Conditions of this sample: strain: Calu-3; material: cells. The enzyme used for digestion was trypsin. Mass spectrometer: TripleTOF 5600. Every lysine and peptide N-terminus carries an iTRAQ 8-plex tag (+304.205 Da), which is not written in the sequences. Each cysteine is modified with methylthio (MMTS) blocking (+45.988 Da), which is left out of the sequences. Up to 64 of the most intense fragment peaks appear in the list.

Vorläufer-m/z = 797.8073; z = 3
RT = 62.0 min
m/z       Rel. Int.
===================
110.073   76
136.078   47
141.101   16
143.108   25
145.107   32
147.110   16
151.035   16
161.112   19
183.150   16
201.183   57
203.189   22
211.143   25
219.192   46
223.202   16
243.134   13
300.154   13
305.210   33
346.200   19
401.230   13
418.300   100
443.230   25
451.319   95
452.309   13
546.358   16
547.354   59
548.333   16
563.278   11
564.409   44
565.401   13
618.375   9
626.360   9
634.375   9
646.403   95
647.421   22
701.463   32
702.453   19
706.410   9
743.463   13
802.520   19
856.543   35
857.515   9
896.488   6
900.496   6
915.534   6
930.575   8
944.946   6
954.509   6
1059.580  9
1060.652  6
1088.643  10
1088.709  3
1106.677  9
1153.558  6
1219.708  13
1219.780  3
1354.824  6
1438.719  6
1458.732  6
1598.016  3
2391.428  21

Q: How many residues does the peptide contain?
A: Residues: 15.

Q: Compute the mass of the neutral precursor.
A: 2390.400 Da, calculated as (m/z − 1.00728) × 3.

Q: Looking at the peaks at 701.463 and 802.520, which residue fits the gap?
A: Observed difference: 101.057. Matching residue: threonine (T). Residue mass: 101.048.

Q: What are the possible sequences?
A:
* IEVPLYSLLEQTHLK - 0.99

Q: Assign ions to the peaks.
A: y1 = 451.319, y2 = 564.409, y3 = 701.463, y4 = 802.520, y5 = 930.575, b1 = 418.300, b3 = 646.403, b4 = 743.463, b5 = 856.543, b8 = 1219.708, y9-18 = 1354.824, b7-18 = 1088.643, precursor = 2391.428, int. PL-28 = 183.150, int. PL = 211.143, int. LE = 243.134, Imm-H = 110.073, Imm-Y = 136.078

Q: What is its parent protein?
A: Heat shock protein 105 kDa (HSPH1, Q92598), residues 317 to 331.

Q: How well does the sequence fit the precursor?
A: The m/z calculates to 797.8084, so the error is -1.4 ppm.